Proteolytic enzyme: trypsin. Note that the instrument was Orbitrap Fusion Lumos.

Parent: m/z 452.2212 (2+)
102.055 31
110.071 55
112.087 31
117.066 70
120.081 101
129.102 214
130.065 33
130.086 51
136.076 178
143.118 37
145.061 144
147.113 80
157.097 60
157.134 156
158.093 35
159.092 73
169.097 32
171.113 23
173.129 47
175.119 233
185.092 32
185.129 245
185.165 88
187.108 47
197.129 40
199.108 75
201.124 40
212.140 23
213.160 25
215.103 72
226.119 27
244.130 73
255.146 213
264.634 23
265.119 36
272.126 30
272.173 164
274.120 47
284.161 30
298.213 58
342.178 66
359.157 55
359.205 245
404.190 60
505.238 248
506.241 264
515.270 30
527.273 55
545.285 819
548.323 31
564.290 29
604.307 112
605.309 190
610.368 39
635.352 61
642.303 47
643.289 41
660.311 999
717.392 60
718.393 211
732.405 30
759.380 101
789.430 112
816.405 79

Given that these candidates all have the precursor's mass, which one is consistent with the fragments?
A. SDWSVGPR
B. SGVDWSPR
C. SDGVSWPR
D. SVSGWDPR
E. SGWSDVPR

Candidate B, SGVDWSPR. Ion matches (b and y): 3 for A, 10 for B, 5 for C, 4 for D and 5 for E.

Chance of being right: 99%
Fragment ions:
immonium R-NH3	112.087
a2	117.066
internal GV-CO	129.102
b2	145.061
internal GV	157.097
y1-NH3	158.093
immonium W	159.092
y1	175.119
internal SP	185.092
internal VD-CO	187.108
internal VD	215.103
b3-H2O	226.119
b3	244.130
y2-NH3	255.146
y4-NH3^2+	264.634
internal GVD	272.126
y2	272.173
internal WS	274.120
y3-NH3	342.178
b4	359.157
y3	359.205
y4-H2O	527.273
y4	545.285
y5-H2O	642.303
y5-NH3	643.289
y5	660.311
y6	759.380
y7	816.405